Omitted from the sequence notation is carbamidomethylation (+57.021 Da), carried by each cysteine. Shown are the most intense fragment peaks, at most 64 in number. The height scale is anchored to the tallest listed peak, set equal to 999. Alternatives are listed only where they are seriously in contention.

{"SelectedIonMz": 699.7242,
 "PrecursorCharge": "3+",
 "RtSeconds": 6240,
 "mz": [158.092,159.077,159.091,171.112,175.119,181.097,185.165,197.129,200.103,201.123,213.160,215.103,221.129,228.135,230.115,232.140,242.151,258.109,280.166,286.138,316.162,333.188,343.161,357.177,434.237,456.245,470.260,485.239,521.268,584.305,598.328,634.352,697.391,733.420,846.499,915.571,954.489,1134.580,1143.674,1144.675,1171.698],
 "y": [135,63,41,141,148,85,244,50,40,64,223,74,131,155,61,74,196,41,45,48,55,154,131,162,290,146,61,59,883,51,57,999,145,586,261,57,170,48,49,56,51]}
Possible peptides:
1) GAVDLQIADAPTVLVLSTTGR	99%
Modified residues: none | Chemical formula: C91H157N25O31 | Precursor mass error: +1.4 ppm | Matched intensity: 90% | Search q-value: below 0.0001
Assignments: [(158.092, "y1-NH3"), (159.077, "TG internal"), (171.112, "AV internal"), (175.119, "y1"), (185.165, "VL-CO internal"), (201.123, "TV internal"), (213.160, "VL internal"), (215.103, "VD internal"), (228.135, "b3"), (232.140, "y2"), (242.151, "LQ internal"), (258.109, "ADA internal"), (286.138, "AVD internal"), (316.162, "y3-NH3"), (333.188, "y3"), (343.161, "b4"), (357.177, "DLQ internal"), (434.237, "y4"), (456.245, "b5"), (470.260, "DLQI internal"), (521.268, "y5"), (584.305, "b6"), (634.352, "y6"), (697.391, "b7"), (733.420, "y7"), (846.499, "y8"), (954.489, "b10"), (1134.580, "b12-H2O"), (1143.674, "y11"), (1144.675, "y11 M+1")]

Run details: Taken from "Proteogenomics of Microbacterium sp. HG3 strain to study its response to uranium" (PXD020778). The sample material stems from Microbacterium sp. Sample conditions: strain: HG3. Proteolysis: trypsin. Acquisition instrument: Q Exactive HF.